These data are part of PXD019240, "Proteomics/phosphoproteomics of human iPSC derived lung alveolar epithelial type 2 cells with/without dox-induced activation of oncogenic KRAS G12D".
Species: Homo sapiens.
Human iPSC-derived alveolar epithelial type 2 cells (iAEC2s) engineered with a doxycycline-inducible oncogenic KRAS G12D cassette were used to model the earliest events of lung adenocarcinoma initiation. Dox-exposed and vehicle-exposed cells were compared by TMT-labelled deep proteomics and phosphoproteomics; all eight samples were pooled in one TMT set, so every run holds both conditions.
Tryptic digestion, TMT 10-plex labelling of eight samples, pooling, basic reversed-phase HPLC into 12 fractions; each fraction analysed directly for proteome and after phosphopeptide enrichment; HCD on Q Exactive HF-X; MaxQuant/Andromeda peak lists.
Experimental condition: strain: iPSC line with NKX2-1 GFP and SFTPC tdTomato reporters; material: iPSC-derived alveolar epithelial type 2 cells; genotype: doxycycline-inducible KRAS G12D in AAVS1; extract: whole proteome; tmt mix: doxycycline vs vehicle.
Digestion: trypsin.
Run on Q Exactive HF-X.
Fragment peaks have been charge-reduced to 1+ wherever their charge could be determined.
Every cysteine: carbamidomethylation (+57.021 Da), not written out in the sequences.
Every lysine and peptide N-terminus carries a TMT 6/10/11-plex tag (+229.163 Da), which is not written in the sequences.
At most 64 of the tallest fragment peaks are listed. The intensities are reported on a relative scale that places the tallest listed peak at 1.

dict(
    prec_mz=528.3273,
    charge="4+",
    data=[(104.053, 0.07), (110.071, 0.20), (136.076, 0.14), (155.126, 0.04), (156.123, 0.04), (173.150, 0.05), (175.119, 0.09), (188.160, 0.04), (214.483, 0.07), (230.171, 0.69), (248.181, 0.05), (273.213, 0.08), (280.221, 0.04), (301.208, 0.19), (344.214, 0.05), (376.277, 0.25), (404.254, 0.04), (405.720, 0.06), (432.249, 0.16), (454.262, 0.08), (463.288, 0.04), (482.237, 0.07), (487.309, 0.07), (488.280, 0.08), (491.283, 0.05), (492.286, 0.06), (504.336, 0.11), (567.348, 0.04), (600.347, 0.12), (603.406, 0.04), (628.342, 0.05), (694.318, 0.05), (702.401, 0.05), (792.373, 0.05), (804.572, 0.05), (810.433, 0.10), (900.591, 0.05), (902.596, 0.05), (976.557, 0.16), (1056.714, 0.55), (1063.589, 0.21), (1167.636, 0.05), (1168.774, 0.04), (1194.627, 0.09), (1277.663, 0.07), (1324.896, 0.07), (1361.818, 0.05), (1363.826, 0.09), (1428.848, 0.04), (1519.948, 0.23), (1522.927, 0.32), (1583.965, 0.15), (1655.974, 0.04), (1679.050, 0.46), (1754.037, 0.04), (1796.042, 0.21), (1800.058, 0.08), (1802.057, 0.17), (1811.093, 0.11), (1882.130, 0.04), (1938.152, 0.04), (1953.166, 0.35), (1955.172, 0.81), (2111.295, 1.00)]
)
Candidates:
  AMPGAEYKAKK	near certain
Chemical formula: C85[13C]16H168N18[15N]4O23S
Backbone bonds with an ion: 5 of 10
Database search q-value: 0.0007
Precursor neutral mass: 2109.280 Da
Order not fixed by the main ion series: P3-E6, Y7-K8, A9-K10
Identified fragments:
376.277 → y1
804.572 → y3
1324.896 → y5
1679.050 → y9
301.208 → b1
432.249 → b2
273.213 → a1
404.254 → a2
104.053 → imm(M)
136.076 → imm(Y)
230.171 → intact tag